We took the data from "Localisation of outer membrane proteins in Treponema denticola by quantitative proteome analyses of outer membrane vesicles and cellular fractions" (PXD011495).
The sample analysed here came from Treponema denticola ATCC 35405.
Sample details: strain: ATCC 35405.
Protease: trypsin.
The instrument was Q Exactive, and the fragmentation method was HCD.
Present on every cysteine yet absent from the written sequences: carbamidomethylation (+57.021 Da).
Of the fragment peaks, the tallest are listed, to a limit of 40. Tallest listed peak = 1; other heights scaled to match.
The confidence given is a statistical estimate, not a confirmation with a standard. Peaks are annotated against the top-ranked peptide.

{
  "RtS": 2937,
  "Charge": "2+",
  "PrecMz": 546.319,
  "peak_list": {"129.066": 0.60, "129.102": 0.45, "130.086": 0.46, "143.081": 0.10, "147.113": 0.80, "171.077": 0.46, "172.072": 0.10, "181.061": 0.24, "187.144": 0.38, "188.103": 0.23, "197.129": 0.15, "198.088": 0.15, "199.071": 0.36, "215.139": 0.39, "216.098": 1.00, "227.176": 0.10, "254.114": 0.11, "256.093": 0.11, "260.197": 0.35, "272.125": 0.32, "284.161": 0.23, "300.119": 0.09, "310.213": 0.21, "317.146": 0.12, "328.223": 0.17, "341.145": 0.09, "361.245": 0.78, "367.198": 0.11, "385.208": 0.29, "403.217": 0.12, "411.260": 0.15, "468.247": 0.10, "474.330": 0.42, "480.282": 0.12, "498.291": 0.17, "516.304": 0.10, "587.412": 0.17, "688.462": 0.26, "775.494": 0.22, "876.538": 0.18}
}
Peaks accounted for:
* 147.113 = y1
* 260.197 = y2
* 361.245 = y3
* 474.330 = y4
* 587.412 = y5
* 688.462 = y6
* 775.494 = y7
* 876.538 = y8
* 216.098 = b2
* 317.146 = b3
* 129.102 = y1-H2O
* 130.086 = y1-NH3
* 198.088 = b2-H2O
* 199.071 = b2-NH3
* 300.119 = b3-NH3
* 188.103 = a2
* 187.144 = int TI-CO
* 197.129 = int TI-H2O
* 215.139 = int TI
* 227.176 = int II
* 310.213 = int TII-H2O
* 328.223 = int TII
* 403.217 = int TSTI
Leading candidate: TNTSTIITIK
Reliability: almost certain, 99%
Other possibilities: none
Backbone bonds with an ion: 8 of 9
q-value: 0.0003
Protein match: Uncharacterized protein TP-0789 domain-containing protein (TDE_0468, Q73QH5)
Residues: 225-234
Stretches of unproven order: T1-N2